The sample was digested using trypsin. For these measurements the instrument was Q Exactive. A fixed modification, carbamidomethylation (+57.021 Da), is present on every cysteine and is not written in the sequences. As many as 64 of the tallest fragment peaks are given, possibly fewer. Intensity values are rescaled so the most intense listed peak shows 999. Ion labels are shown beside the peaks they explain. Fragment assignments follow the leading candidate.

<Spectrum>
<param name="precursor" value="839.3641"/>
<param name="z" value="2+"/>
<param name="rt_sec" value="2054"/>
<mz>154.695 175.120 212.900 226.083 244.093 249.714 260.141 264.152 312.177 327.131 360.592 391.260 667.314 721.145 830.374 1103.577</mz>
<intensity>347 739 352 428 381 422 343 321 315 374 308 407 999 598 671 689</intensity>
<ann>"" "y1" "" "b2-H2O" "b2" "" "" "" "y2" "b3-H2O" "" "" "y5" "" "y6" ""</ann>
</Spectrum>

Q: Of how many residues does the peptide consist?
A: Residue count: 13.

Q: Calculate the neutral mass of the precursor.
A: Neutral mass: 1676.714 Da; formula: (m/z − 1.00728) × 2.

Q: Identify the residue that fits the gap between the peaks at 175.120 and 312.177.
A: The difference is 137.057, which corresponds to histidine (H), residue mass 137.059.

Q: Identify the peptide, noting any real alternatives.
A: ENTSTWEYPEEHR
Assignment confidence: 90%

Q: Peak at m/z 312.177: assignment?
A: At m/z 312.177: y2, corresponding to the last 2 residues (HR), charge 1+.

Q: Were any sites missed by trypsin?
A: It has none.

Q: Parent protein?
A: (R)-2-hydroxyglutaryl-CoA dehydratase subunit alpha (HMPREF9195_01436, A0AA87TGD5, Treponema medium), residues 261 to 273.